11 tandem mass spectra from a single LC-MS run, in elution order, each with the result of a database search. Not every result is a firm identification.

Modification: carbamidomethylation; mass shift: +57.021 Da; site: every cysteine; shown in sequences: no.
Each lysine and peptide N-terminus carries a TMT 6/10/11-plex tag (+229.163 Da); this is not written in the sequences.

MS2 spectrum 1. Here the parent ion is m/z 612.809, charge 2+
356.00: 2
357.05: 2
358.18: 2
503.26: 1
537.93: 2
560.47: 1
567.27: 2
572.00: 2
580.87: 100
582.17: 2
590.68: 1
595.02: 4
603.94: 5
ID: SEM(ox)ESLQR (60%); something unlisted (40%)
Peak annotations:
- precursor-H2O²⁺, 603.94

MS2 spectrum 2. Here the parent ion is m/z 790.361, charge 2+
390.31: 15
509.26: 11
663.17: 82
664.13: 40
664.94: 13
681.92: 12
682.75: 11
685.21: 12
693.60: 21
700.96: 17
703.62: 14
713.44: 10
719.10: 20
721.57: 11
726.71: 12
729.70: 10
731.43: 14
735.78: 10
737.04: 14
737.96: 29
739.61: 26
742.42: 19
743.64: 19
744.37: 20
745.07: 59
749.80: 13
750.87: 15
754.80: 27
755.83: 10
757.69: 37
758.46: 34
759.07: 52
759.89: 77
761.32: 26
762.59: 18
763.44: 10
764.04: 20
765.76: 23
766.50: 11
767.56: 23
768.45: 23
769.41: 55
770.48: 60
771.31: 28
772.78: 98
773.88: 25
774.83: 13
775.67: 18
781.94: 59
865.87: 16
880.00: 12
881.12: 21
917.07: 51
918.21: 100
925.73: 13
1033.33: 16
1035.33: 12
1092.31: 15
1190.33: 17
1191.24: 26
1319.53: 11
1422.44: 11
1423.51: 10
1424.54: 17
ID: CTGDCGPGGVQSR (90%)
Peak annotations:
- b4, 663.17
- y9, 917.07
- b4+i, 664.13
- b10 or y12, 1190.33
- y3 or b1, 390.31

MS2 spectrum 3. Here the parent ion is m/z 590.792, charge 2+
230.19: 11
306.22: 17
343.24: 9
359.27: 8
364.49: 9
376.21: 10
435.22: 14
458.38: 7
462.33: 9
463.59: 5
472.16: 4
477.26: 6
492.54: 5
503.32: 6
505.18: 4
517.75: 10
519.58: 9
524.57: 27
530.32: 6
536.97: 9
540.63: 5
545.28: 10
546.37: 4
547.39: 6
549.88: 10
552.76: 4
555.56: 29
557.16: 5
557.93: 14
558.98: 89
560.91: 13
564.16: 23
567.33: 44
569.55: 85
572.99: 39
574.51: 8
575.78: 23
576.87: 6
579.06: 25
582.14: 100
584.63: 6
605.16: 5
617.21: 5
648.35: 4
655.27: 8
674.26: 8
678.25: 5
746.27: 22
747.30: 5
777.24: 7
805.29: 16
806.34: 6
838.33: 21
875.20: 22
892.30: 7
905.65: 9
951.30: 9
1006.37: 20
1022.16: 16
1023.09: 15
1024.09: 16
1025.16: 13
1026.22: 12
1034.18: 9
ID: LCNGMSNR (99%)
Peak annotations:
- precursor-H2O²⁺, 582.14
- y5, 564.16
- b6-NH3, 875.20
- y7, 838.33
- b7, 1006.37
- b5, 805.29
- y3, 376.21
- b1, 343.24
- b4, 674.26
- a5, 777.24
- b6, 892.30
- b5+i, 806.34
- b2, 503.32
- y6, 678.25
- b3, 617.21

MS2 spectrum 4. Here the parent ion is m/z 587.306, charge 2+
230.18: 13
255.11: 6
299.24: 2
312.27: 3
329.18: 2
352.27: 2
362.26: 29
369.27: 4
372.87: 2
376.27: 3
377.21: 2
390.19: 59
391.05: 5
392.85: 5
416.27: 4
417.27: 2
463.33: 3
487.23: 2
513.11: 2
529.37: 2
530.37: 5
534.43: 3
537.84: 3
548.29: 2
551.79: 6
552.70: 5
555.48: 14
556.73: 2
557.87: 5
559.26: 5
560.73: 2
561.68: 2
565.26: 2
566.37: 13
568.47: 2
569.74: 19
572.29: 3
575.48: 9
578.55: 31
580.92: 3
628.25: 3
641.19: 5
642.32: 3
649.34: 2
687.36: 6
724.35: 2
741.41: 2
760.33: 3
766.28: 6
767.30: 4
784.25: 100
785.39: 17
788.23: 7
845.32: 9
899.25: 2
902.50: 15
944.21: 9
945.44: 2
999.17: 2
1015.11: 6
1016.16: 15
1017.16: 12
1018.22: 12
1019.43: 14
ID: CPPGFGGPR (99%)
Peak annotations:
- y8, 784.25
- b1, 390.19
- precursor-H2O²⁺, 578.55
- a1, 362.26
- y8+i, 785.39
- b7, 902.50
- b3-H2O, 566.37
- b6, 845.32
- b5, 788.23
- y2-NH3, 255.11
- y7, 687.36
- b1+i, 391.05
- b4, 641.19
- b2, 487.23
- y3, 329.18

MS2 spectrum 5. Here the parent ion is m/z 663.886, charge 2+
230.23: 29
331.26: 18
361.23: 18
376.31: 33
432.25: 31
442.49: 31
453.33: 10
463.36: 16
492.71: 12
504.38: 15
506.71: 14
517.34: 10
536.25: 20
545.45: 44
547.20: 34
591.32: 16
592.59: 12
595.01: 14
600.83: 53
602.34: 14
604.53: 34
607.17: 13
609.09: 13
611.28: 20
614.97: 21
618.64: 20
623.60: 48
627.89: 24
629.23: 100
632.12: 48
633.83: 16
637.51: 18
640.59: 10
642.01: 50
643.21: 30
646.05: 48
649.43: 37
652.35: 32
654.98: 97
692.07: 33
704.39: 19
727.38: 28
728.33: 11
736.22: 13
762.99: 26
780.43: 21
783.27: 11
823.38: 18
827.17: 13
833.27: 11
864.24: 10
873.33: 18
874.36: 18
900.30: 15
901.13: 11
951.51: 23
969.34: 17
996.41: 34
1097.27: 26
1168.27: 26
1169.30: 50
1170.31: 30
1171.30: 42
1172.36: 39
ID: TYELQSK (99%)
Peak annotations:
- precursor-H2O²⁺, 654.98
- b3, 623.60
- y6, 996.41
- y1, 376.31
- b6, 951.51
- y4, 704.39
- b1, 331.26
- y3, 591.32
- y2, 463.36
- y5, 833.27

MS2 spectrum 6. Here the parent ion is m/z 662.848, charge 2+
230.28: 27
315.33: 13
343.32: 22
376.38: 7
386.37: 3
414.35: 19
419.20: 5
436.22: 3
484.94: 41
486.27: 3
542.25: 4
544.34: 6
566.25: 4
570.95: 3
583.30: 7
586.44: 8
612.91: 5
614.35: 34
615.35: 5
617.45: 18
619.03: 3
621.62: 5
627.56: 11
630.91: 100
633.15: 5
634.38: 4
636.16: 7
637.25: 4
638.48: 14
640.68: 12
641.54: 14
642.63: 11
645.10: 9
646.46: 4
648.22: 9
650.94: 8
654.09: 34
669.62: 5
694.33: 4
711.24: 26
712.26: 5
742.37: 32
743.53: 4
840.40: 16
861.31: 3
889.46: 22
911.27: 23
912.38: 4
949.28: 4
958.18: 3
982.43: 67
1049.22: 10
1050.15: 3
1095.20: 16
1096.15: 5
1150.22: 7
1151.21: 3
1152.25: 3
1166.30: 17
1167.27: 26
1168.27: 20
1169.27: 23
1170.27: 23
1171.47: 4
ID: LAAEQFCTR (99%)
Peak annotations:
- y8, 982.43
- b4, 614.35
- precursor-H2O²⁺, 654.09
- b5, 742.37
- y5, 711.24
- y7, 911.27
- b1, 343.32
- b6, 889.46
- b2, 414.35
- y6, 840.40
- a1, 315.33
- a4, 586.44
- y4, 583.30
- b4+i, 615.35
- y3-NH3, 419.20
- y5+i, 712.26
- b5+i, 743.53
- y5-NH3, 694.33
- y7+i, 912.38
- y4-NH3, 566.25
- y3, 436.22
- a2, 386.37

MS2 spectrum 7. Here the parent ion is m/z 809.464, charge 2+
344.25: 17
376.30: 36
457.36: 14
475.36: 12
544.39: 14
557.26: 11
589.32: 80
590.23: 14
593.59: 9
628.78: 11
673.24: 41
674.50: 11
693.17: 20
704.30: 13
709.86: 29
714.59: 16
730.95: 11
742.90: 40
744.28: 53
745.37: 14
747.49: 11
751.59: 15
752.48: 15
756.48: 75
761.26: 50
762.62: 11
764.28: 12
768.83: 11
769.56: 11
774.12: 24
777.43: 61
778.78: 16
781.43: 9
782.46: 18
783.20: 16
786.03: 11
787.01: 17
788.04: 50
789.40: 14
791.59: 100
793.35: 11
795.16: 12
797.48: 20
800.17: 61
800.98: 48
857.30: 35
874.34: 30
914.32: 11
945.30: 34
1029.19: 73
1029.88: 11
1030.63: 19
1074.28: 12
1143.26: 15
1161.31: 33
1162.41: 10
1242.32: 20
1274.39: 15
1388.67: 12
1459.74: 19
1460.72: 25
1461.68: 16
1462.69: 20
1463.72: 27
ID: NLSEALGDNVK (99%)
Peak annotations:
- y3, 589.32
- b8, 1029.19
- precursor-H2O²⁺, 800.17
- b5, 744.28
- y5, 761.26
- b4, 673.24
- y1, 376.30
- b6, 857.30
- y7, 945.30
- y9, 1161.31
- y6, 874.34
- b10, 1242.32
- b1, 344.25
- y10, 1274.39
- b2 or y2-H2O, 457.36
- b5+i, 745.37
- y3+i, 590.23
- b3, 544.39
- y4, 704.30
- y2, 475.36
- y8, 1074.28
- b7, 914.32
- y9+i, 1162.41

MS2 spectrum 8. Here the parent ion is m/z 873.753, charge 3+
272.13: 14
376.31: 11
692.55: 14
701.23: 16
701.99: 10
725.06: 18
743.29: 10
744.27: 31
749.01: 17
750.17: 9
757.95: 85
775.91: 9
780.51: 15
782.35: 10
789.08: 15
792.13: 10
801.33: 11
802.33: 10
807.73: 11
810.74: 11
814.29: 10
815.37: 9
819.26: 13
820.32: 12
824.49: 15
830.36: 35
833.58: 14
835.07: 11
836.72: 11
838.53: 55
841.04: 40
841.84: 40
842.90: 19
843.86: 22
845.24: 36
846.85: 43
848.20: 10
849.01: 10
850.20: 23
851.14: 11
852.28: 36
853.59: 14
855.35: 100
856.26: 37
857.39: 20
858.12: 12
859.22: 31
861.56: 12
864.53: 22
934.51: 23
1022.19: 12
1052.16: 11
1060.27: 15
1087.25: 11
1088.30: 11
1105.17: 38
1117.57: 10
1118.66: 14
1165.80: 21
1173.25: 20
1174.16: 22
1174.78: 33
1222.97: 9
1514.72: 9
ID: NLQTSDGDINNIDFDNNDIPR (90%)
Peak annotations:
- b12²⁺, 757.95
- y9, 1105.17
- b19²⁺, 1174.78
- b9, 1173.25
- b11²⁺, 701.23
- b8 or b17²⁺, 1060.27
- y13²⁺, 780.51
- y2, 272.13
- y9-NH3, 1088.30
- y9-H2O, 1087.25
- b20²⁺, 1222.97

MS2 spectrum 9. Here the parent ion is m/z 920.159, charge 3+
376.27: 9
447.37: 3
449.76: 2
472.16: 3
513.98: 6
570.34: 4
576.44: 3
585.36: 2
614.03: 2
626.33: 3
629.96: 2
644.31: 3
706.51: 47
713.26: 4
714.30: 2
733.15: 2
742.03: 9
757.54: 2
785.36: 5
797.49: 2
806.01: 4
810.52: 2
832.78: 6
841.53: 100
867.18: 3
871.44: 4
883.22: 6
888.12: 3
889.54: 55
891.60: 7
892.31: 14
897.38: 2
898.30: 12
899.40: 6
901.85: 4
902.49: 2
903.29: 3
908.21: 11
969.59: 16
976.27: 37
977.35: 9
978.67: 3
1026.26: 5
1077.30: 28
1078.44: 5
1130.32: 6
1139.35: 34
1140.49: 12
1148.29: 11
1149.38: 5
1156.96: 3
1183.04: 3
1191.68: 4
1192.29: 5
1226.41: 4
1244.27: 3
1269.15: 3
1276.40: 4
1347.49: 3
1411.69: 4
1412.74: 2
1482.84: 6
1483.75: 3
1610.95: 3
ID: QVQEAIAGISNAAQATSPTDEAK (99%)
Peak annotations:
- b15²⁺, 841.53
- y6, 889.54
- b12²⁺, 706.51
- y7, 976.27
- b9, 1139.35
- y8, 1077.30
- b7, 969.59
- b16²⁺, 892.31
- b9+i, 1140.49
- b6, 898.30
- y9, 1148.29
- b13²⁺, 742.03
- y1, 376.27
- y7+i, 977.35
- b6+i, 899.40
- y9-H2O, 1130.32
- b5, 785.36
- b8, 1026.26
- y9+i, 1149.38
- y8+i, 1078.44
- b12, 1411.69
- y10, 1276.40
- b10, 1226.41
- y11, 1347.49
- b12+i, 1412.74

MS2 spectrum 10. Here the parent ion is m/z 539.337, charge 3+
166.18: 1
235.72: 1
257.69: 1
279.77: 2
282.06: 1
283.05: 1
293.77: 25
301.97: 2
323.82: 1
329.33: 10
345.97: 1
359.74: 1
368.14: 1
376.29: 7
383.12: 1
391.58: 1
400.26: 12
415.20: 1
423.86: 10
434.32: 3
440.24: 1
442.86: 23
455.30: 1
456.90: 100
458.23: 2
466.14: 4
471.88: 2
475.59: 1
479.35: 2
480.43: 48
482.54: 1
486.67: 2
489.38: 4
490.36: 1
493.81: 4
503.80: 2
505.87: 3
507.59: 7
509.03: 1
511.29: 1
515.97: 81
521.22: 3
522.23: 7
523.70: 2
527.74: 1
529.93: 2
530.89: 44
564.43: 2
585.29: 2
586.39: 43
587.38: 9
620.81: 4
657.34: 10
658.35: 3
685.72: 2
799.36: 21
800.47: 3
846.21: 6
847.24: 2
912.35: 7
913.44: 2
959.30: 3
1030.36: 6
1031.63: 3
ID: VQFNQIAPLK (99%)
Peak annotations:
- b2, 456.90
- b7²⁺, 515.97
- b6²⁺, 480.43
- y3, 586.39
- y3²⁺, 293.77
- y4, 657.34
- b5²⁺, 423.86
- y4²⁺ or b1, 329.33
- y3+i, 587.38
- y1, 376.29
- b5, 846.21
- b7, 1030.36
- y2, 489.38
- b9²⁺, 620.81
- b6, 959.30
- y4+i, 658.35
- b5+i, 847.24
- b8²⁺, 564.43
- y2+i, 490.36

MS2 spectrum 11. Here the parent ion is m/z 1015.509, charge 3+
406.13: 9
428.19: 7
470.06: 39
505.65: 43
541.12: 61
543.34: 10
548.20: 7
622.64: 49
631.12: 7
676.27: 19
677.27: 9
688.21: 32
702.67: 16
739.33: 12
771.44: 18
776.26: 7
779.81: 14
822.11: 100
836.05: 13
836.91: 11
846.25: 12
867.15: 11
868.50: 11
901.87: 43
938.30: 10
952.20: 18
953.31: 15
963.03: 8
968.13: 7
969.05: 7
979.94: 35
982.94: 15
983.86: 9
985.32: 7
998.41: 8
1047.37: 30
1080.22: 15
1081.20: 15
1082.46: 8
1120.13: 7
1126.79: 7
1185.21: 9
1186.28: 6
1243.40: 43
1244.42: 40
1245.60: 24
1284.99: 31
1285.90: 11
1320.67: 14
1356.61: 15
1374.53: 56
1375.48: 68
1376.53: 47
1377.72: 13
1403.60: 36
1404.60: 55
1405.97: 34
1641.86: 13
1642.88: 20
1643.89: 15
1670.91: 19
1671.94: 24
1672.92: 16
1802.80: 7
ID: QAGGPVQAAAYCPGLPASCLAVQAAACR (90%)
Peak annotations:
- y13, 1374.53
- y17²⁺, 901.87
- b11, 1243.40
- b11+i, 1244.42
- b12, 1403.60
- y13²⁺, 688.21
- b24²⁺, 1284.99
- b15+i, 1671.94
- b15, 1670.91
- y6, 676.27
- y13-H2O, 1356.61
- y18²⁺, 982.94
- b25²⁺, 1320.67
- b14²⁺, 779.81
- b15²⁺, 836.05
- y16, 1641.86
- b6, 739.33
- y8, 846.25
- b4, 543.34
- b8, 938.30
- y3, 406.13
- b22²⁺, 1185.21
- y6+i, 677.27
- y5, 548.20

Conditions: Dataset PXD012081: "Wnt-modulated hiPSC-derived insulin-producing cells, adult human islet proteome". Origin (species): Homo sapiens. Sample conditions: run type: fraction series; material: hiPSC-derived pancreatic endocrine cells and adult pancreatic islets (mixed in TMT pool); extract: basic pH reversed-phase peptide fraction. The protease used was trypsin. The fragmentation method was CID, and the measurements were made on Orbitrap Fusion. Fragment tolerance: 0.5 m/z.